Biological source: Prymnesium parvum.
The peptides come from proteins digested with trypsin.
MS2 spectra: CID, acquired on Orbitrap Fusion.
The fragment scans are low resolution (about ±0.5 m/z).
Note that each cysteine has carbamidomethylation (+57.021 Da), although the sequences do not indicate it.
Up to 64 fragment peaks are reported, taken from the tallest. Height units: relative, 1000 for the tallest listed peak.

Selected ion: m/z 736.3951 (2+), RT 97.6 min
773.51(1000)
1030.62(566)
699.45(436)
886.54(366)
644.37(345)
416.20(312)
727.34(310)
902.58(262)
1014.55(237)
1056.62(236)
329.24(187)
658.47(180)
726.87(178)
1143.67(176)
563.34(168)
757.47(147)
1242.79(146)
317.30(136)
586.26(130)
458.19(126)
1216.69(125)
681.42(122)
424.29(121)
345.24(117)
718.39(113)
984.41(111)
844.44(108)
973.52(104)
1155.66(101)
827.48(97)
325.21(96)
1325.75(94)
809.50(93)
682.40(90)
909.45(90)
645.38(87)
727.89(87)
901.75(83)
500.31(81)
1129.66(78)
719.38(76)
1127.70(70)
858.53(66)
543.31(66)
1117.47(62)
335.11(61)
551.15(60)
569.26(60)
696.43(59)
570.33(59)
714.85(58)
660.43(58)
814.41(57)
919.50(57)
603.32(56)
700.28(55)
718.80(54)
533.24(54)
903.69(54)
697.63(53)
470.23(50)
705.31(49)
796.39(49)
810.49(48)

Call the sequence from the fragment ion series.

A precursor at m/z 736.3951 with charge 2+ means a neutral mass of 1470.776 Da.

y series, reading in from the C-terminus, initial value water plus a proton (19.018):
y? 329.24: +310.22 = a gap that could be F + Y, or M(+15.99) + Y
y? 416.20: +86.96 = S
y? 563.34: +147.14 = F
y? 773.51: +210.17 = a gap that could be L/I + P
y? 886.54: +113.03 = L/I
y? 1014.55: +128.01 = K/Q
y? 1127.70: +113.15 = L/I
y? 1242.79: +115.09 = D
Gap between the last y ion and the whole peptide (MH+): 228.99 = a gap that could be D + N, or K/Q + T

b series from the N-terminal end, starting value H+ (1.007):
b? 345.24: +344.23 = a gap that this step does not resolve
b? 458.19: +112.95 = L/I
b? 586.26: +128.07 = K/Q
b? 699.45: +113.19 = L/I
b? 796.39: +96.94 = P
b? 909.45: +113.06 = L/I
b? 1056.62: +147.17 = F
b? 1143.67: +87.05 = S
MH+ - H2O - last b ion: 310.10 = a gap that could be F + Y, or M(+15.99) + Y

These singly charged ions give only part of the sequence: (228.99 Da)DL(K/Q)LPLFS(310.22 Da). L is written for L/I.

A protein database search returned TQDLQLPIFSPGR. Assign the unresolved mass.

TQ weighs 229.106, for the gap of 228.99.
PGR weighs 310.175, for the gap of 310.22.
Its calculated mass is 1470.783 Da, and the precursor gives 1470.776.

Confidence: 99%
Fragment annotation: 317.30 is a3, 329.24 is y3, 345.24 is b3, 416.20 is y4, 458.19 is b4, 563.34 is y5, 569.26 is b5-NH3, 586.26 is b5, 658.47 is y6-H2O, 681.42 is b6-H2O, 699.45 is b6, 700.28 is b6 13C, 727.34 is parent-H2O++, 773.51 is y7, 796.39 is b7, 886.54 is y8, 909.45 is b8, 1014.55 is y9, 1056.62 is b9, 1127.70 is y10, 1143.67 is b10, 1242.79 is y11